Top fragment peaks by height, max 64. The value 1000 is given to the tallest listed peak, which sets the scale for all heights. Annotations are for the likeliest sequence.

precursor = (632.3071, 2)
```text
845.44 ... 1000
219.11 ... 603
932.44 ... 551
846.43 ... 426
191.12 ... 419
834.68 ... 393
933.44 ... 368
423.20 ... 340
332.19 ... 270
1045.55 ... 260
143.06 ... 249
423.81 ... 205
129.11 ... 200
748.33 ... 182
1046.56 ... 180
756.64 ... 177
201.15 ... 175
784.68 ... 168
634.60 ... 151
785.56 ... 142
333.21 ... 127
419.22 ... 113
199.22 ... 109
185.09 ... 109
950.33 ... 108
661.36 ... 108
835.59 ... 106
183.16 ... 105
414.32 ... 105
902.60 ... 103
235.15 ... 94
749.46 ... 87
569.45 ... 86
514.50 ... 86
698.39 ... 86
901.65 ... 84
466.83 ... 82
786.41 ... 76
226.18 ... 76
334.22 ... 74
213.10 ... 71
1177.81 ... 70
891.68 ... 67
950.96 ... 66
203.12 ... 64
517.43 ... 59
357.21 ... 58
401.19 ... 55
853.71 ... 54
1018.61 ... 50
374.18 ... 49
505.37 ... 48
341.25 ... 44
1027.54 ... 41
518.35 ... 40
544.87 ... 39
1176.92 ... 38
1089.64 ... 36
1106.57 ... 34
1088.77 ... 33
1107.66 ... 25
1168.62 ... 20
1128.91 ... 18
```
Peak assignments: 357.21 is y3 +PIK, 414.32 is y4 +G, 517.43 is y5 +C, 661.36 is y7 +GS, 748.33 is y8 +S, 845.44 is y9 +P, 423.20 is y9 2+, 932.44 is y10 +S, 466.83 is y10 2+, 1045.55 is y11 +L, 219.11 is b2 +SM, 332.19 is b3 +L, 419.22 is b4 +S, 129.11 is y1-H2O, 1027.54 is y11-H2O, 514.50 is y11-H2O 2+, 201.15 is b2-H2O, 401.19 is b4-H2O, 191.12 is a2, 749.46 is y8 M+1, 846.43 is y9 M+1, 933.44 is y10 M+1, 1046.56 is y11 M+1
Top candidate: SMLSPSGSCGPIK, very high
Modifications: none | Mass error: -0.2 ppm | Share of listed intensity explained: 61% | Bonds covered: 8 of 12 | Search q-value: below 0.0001 | Protein: General transcription factor II-I (Gtf2i, Q9ESZ8) | Protein positions: 207-219 | Taxon: Mus musculus | Order not shown by the fragments: S1-M2, G7-S8, P11-K13

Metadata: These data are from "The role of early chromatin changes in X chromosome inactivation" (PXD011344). Sample origin: Mus musculus. The sample: strain: TX1072 female embryonic stem cell line or derived clone; material: embryonic stem cell nuclear extract; extract: anti-FLAG immunoprecipitation, on-bead digest. Enzymatic digestion was performed using trypsin. How were the spectra acquired? On Orbitrap Fusion, using HCD. Low-resolution MS/MS; allow 0.5 m/z on fragment masses.